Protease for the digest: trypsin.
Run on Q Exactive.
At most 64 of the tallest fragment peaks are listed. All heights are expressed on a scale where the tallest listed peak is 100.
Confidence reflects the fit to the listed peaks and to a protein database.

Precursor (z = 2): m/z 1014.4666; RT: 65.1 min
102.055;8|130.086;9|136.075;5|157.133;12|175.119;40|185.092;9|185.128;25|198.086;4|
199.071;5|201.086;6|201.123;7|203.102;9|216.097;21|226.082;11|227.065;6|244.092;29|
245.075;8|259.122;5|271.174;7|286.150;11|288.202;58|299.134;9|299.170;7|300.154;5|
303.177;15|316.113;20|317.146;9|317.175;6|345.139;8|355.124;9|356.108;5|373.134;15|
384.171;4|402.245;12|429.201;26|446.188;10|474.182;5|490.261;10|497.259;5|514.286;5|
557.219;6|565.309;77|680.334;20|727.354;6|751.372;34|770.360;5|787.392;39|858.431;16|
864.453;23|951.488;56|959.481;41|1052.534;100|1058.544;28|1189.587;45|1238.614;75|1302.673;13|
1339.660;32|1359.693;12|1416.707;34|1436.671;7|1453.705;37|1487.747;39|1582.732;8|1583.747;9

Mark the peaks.
y1 +R at 175.12, y2 +Q at 303.18, y3 +V at 402.25, y4 +Y at 565.31, y5 +D at 680.33, y6 +A at 751.37, y7 +L at 864.45, y8 +S at 951.49, y9 +T at 1052.53, y10 +W at 1238.61, y11 +T at 1339.66, y12 +N at 1453.71, y12²⁺ at 727.35, b2 +TT at 203.10, b3 +N at 317.15, b4 +E at 446.19, y2-NH3 at 286.15, y12-NH3 at 1436.67, b2-H2O at 185.09, b3-H2O at 299.13, b5-H2O at 557.22, internal TN-H2O at 198.09, internal SL at 201.12, internal TN at 216.10, internal NE-H2O at 226.08, internal NE at 244.09, internal LAD at 300.15, internal TNE at 345.14, internal NEE-H2O at 355.12, internal NEE at 373.13, internal TNEE at 474.18, immonium E at 102.06, immonium Y at 136.08

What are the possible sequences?
TTNEENTWTSLADYVQR
Confidence in the match: very high, 99%
Not ruled out: none
Another precursor seems to contribute: LAEDIAGGLMVTAPAESDLR, 2+, precursor 1015.02. Ions: b2 at 185.13, y2 at 288.20, y4 at 490.26, y7 at 787.39, y8 at 858.43, y9 at 959.48, y10 at 1058.54, y11 at 1189.59, y12 at 1302.67, y13 at 1359.69, y14 at 1416.71, y15 at 1487.75